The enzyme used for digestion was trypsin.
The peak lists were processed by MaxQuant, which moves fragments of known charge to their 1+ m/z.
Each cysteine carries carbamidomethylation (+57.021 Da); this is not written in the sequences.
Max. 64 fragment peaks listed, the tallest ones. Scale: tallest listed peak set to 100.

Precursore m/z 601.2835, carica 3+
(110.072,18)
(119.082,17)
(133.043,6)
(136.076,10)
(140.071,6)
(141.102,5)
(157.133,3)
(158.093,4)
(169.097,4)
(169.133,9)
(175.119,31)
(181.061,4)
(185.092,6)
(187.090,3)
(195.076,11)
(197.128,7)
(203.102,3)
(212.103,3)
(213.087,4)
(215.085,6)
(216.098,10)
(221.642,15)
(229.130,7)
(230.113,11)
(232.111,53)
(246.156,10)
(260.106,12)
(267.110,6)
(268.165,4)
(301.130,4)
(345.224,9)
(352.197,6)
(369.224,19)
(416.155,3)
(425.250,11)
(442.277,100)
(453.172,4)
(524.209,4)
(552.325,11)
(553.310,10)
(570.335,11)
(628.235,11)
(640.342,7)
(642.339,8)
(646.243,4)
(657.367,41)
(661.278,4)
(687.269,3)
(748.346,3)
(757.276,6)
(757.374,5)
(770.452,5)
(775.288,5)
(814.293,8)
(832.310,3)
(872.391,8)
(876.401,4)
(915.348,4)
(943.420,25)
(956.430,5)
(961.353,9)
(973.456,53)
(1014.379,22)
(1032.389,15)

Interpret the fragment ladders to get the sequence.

The precursor is at m/z 601.2835, its charge is 3+, and its neutral mass is 1800.829 Da.

The y series is read from the C-terminus and starts from water plus a proton (19.018):
y1 175.119: +156.101 = R
y2 246.156: +71.037 = A
y3 345.224: +99.068 = V
y4 442.277: +97.053 = P
y5 570.335: +128.058 = Q
y6 657.367: +87.032 = S
y7 770.452: +113.085 = L/I
From the end of the y ladder to the whole peptide (MH+): 1031.38 = a gap, left open

Take a proton (1.007) as the start and read the b series from the N-terminus:
b ion 646.243: +645.236 = a gap, left open
b ion 775.288: +129.045 = E
b ion 832.310: +57.022 = G
b ion 961.353: +129.043 = E
b ion 1032.389: +71.036 = A

That gives [645.236]EGEALSQPVAR; these steps do not settle the rest. Leu and Ile weigh the same, so both are written L.

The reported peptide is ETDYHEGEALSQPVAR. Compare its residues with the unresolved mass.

645.236: ETDYH, 645.239 by calculation
Its calculated mass is 1800.828 Da, and the precursor gives 1800.829.

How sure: 99%
Fragment annotation:
175.12: y1+
246.16: y2+
345.22: y3+
442.28: y4+
221.64: y4++
570.34: y5+
657.37: y6+
770.45: y7+
646.24: b5+
775.29: b6+
832.31: b7+
961.35: b8+
1032.39: b9+
158.09: y1-NH3+
229.13: y2-NH3+
425.25: y4-NH3+
553.31: y5-NH3+
640.34: y6-NH3+
213.09: b2-H2O+
628.24: b5-H2O+
757.28: b6-H2O+
814.29: b7-H2O+
1014.38: b9-H2O+
203.10: a2+
169.13: int(PV-CO)
197.13: int(PV)
216.10: int(SQ)
267.11: int(HE)
268.17: int(PVA)
301.13: int(YH)
416.16: int(DYH)
453.17: int(HEGE)
110.07: Imm-H
136.08: Imm-Y